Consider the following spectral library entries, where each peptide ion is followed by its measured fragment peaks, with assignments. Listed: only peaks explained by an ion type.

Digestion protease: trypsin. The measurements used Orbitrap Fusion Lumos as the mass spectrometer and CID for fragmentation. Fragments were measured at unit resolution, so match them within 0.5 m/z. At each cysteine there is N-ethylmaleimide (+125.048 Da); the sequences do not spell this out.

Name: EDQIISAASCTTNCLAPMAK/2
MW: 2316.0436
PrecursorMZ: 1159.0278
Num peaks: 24
446.13 62 y4
517.03 16 y5
599.25 7 b5
630.35 8 y6
739.18 7 b7-H2O
827.97 11 b8
858.46 6 y7
897.10 7 b9-H2O
915.25 11 b9
972.14 17 y8
1073.21 10 y9
1174.37 14 y10
1327.39 6 b12-H2O
1402.51 33 y11
1441.32 8 b13-H2O
1472.58 9 y12-NH3
1489.48 58 y12
1560.74 57 y13
1631.73 20 y14
1718.63 53 y15
1800.53 18 b15
1831.61 12 y16
1853.69 23 b16-H2O
1871.68 100 b16
Reliability: confident

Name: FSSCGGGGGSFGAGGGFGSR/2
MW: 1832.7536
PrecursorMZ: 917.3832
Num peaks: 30
319.13 9 y3
466.02 7 y4
523.14 14 y5
580.04 25 y6
637.10 94 y7
708.13 29 y8
756.67 29 y17++
760.08 9 b8-H2O
765.10 100 y9
800.17 92 y18++
817.17 11 b9-H2O
835.07 9 b9
908.23 18 precursor-H2O++
912.28 8 y10
999.35 31 y11
1051.20 22 b11-H2O
1056.36 42 y12
1108.37 7 b12-H2O
1113.19 26 y13
1114.03 7 y13 iso1
1170.42 33 y14
1179.33 25 b13-H2O
1197.43 26 b13
1227.46 26 y15
1254.28 7 b14
1284.56 38 y16
1311.28 6 b15
1497.43 8 b17-H2O
1512.50 9 y17
1515.55 9 b17
Reliability: confident

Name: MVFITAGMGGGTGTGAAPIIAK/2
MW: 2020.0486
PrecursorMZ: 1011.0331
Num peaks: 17
541.18 95 y5
612.13 45 y6
663.11 33 b6
740.35 28 y8
833.25 25 b8-H2O
898.25 81 y10
945.27 100 y21++
965.18 39 b10
1056.37 28 y12
1113.45 56 y13
1123.24 36 b12
1170.47 76 y14
1358.49 38 y16
1391.47 26 b16-H2O
1462.55 66 b17-H2O
1480.54 83 b17
1690.65 37 b19
Reliability: confident

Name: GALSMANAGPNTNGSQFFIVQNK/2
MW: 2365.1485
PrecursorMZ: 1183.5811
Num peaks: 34
389.13 6 y3
488.05 31 y4
601.11 27 y5
628.08 6 b7-NH3
644.99 7 b7
699.20 18 b8-NH3
716.18 12 b8
748.28 24 y6
755.97 12 b9-NH3
773.13 7 b9
895.15 19 y7
918.29 6 y17++
1023.58 8 y8
1062.84 5 y20++
1085.26 6 b12
1119.48 14 y21++
1167.62 20 y10
1281.60 21 y11
1382.48 14 y12
1471.67 8 b16
1576.57 6 y14-NH3
1593.75 64 y14
1600.62 6 b17-H2O
1618.62 8 b17
1632.52 10 y15-H2O
1650.68 100 y15
1721.81 32 y16
1765.58 10 b18
1835.73 15 y17
1860.67 7 b19-H2O
1861.64 12 b19-NH3
1878.82 31 b19
1959.77 10 b20-H2O
1977.71 24 b20
Reliability: confident